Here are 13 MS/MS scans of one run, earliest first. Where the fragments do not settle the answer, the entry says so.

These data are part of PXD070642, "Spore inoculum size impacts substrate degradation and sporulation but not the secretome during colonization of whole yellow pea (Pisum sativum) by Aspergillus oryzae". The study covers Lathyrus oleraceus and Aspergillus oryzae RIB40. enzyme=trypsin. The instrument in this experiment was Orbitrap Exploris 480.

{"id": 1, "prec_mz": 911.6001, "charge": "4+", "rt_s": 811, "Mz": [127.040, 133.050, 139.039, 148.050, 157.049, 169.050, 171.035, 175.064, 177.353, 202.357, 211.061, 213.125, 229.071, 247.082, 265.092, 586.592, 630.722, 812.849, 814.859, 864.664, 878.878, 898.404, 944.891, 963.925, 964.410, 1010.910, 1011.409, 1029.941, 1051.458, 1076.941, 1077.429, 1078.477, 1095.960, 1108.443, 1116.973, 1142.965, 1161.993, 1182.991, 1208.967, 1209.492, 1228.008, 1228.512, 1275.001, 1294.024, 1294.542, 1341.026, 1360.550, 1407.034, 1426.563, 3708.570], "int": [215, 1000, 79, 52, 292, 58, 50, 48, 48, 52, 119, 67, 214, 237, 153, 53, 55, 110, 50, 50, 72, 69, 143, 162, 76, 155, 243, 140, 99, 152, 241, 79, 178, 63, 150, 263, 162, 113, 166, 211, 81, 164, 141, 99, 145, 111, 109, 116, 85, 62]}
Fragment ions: no assignments
Assignment: no reliable match

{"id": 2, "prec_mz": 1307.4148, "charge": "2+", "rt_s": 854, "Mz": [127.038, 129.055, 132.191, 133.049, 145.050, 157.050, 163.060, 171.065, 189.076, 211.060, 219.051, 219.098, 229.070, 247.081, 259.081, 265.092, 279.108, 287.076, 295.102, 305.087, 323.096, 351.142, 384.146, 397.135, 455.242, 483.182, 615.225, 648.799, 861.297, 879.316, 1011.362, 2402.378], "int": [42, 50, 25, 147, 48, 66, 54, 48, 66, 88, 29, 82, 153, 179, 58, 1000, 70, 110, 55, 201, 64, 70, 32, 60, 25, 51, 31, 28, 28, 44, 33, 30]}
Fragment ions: no assignments
Assignment: unassigned

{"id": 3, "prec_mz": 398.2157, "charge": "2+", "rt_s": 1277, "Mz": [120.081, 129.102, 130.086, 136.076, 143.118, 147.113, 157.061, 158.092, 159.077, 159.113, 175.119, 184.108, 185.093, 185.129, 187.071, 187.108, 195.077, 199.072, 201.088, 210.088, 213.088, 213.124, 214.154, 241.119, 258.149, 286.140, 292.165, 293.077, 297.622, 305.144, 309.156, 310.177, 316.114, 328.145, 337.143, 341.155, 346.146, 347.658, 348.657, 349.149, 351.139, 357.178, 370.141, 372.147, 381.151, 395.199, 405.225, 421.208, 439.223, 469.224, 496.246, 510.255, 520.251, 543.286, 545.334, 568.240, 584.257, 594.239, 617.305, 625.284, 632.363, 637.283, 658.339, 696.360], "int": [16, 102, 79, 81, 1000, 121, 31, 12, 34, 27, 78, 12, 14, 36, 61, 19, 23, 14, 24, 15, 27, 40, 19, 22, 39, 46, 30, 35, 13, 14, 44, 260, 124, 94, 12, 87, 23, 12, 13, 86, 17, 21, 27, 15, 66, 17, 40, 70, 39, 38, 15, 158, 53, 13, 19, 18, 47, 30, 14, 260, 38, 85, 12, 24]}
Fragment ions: no assignments
Assignment: no reliable match

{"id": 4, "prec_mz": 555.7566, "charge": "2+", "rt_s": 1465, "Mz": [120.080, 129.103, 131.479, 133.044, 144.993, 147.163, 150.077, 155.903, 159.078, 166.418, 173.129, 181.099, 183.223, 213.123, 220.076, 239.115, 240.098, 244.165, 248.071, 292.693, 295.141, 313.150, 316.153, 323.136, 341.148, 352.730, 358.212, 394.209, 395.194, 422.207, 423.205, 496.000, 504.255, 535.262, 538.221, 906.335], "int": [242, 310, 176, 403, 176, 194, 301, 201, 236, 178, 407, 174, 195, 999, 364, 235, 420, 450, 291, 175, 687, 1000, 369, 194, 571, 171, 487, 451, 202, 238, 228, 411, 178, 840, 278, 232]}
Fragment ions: no assignments
Assignment: unknown

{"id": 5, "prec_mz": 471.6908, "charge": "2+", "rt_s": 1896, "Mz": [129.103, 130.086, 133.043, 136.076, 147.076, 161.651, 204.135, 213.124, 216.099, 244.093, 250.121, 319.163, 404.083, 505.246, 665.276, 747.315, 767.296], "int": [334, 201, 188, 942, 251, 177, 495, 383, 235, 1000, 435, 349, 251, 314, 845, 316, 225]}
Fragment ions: y2 +GK (204.135), y3 +D (319.163), y4 +W (505.246), y5 +C(cam) (665.276), y1-H2O (129.103), y1-NH3 (130.086), a2 (250.121), immonium C(cam) (133.043), immonium Y (136.076)
Assignment: NYC(cam)WDGK
Match confidence: 0.95
Backbone bonds with an ion: 4 of 6

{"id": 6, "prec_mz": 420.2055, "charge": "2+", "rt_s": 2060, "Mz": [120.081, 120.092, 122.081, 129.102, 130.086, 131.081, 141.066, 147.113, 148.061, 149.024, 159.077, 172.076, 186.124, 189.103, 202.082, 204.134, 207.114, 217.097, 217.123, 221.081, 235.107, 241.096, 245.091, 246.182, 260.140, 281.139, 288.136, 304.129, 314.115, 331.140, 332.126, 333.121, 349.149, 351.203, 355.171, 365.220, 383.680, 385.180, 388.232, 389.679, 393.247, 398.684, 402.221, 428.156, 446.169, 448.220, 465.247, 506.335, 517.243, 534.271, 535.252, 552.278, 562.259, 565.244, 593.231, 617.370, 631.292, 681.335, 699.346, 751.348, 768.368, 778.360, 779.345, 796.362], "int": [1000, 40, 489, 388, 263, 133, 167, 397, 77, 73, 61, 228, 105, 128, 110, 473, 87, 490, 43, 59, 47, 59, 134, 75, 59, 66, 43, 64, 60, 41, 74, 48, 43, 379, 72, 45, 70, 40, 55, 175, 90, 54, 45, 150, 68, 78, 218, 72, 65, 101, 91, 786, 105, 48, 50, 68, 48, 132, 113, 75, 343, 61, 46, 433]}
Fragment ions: no assignments
Assignment: no confident match

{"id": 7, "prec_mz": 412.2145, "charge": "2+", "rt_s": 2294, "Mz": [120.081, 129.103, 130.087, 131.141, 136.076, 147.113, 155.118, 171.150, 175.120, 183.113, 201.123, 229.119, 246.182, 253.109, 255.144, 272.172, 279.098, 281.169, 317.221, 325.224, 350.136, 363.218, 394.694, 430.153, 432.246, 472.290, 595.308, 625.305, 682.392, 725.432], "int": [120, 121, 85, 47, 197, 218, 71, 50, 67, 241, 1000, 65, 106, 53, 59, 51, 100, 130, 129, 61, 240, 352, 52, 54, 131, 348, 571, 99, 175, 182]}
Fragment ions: y1 +K (147.113), y2 +V (246.182), y3 +A (317.221), y4 +D (432.246), y5 +Y (595.308), b2 +DL (229.119), y1-H2O (129.103), y1-NH3 (130.087), a2 (201.123), internal-YD (279.098), internal-YDA (350.136), immonium Y (136.076)
Assignment: DLYDAVK
Match confidence: 0.95
Backbone bonds with an ion: 5 of 6

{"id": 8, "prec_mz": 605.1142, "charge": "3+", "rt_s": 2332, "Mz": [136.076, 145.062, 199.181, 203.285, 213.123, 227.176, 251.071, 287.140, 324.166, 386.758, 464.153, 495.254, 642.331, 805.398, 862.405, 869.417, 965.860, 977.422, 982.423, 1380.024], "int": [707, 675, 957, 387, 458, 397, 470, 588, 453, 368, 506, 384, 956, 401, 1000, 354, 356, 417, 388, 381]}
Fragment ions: no assignments
Assignment: unassigned

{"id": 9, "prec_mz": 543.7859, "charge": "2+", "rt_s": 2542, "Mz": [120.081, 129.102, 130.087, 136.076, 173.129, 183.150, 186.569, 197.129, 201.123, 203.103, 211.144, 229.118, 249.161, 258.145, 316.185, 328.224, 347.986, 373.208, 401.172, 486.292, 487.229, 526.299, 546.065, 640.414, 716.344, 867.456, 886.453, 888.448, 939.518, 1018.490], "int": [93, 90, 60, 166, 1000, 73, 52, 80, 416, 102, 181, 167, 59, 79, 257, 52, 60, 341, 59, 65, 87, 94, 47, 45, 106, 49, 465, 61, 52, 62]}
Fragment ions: y3 +PEK (373.208), y4 +L (486.292), y6 +DD (716.344), y8 +GI (886.453), b2 +TV (201.123), b3 +G (258.145), y1-H2O (129.102), y1-NH3 (130.087), a2 (173.129), internal-LP-CO (183.150), internal-LP (211.144), internal-ID (229.118)
Assignment: TVGIDDLPEK
Match confidence: 0.90
Backbone bonds with an ion: 5 of 9

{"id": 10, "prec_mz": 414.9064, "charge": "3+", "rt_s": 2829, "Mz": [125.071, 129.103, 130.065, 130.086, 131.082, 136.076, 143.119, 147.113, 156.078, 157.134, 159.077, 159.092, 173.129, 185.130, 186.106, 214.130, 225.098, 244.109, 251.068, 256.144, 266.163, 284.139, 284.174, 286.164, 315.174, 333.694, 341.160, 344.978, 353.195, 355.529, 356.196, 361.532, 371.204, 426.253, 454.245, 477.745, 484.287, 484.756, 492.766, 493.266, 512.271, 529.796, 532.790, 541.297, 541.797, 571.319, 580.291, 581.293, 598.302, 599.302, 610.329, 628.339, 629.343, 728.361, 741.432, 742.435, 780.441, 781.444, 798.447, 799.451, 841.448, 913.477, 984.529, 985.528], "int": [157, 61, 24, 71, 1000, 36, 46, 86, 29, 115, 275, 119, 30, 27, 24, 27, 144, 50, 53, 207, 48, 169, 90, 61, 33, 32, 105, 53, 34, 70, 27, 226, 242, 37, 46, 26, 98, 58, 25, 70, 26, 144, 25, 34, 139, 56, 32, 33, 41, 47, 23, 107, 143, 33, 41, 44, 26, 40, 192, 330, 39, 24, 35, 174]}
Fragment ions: no assignments
Assignment: unassigned
Seems to contain ions of: SAPWGLGSISHK, charge 3, m/z 413.89; its peaks: y1 (147.113), b2 (159.077), y2 (284.174), y3 (371.204), y4 (484.287), y5 (571.319), y6 (628.339), y8 (798.447), y9 (984.529)

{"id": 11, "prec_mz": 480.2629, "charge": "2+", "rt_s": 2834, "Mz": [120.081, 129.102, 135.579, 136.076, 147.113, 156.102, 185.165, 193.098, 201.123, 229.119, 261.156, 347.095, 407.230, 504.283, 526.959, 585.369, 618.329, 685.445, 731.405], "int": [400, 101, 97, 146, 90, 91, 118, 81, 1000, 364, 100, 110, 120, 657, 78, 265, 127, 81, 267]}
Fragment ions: y1 +K (147.113), y3 +PY (407.230), y4 +P (504.283), y5 +N (618.329), y6 +L (731.405), b2 +DL (229.119), y1-H2O (129.102), a2 (201.123), immonium Y (136.076)
Assignment: DLLNPPYK
Match confidence: 0.95
Backbone bonds with an ion: 5 of 7

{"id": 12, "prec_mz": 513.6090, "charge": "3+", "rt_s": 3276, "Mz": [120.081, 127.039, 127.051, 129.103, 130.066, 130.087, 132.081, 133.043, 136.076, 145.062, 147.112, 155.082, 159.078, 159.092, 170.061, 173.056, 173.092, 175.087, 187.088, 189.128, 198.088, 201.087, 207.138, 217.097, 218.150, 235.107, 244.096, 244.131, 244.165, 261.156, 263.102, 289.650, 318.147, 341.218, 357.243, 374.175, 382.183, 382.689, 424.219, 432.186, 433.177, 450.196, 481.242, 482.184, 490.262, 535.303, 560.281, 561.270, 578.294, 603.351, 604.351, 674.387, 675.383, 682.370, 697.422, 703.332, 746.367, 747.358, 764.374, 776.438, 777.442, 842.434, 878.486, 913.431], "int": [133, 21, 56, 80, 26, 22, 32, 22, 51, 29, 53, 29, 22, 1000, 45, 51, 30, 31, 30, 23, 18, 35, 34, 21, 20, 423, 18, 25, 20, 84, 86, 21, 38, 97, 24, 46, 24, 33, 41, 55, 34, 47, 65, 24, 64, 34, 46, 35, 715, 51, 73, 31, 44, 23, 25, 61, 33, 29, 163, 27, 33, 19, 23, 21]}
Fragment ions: no assignments
Assignment: no confident match

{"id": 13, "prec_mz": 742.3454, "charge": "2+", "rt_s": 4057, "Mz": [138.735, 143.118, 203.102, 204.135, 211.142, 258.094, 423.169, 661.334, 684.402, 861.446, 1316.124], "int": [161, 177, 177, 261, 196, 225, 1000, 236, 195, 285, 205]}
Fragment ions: y2 +GK (204.135), y6 (661.334), y8 +SL (861.446), b2 +TT (203.102)
Assignment: TTSWM(ox)SLGDWVGK
Match confidence: 0.90
Backbone bonds with an ion: 4 of 12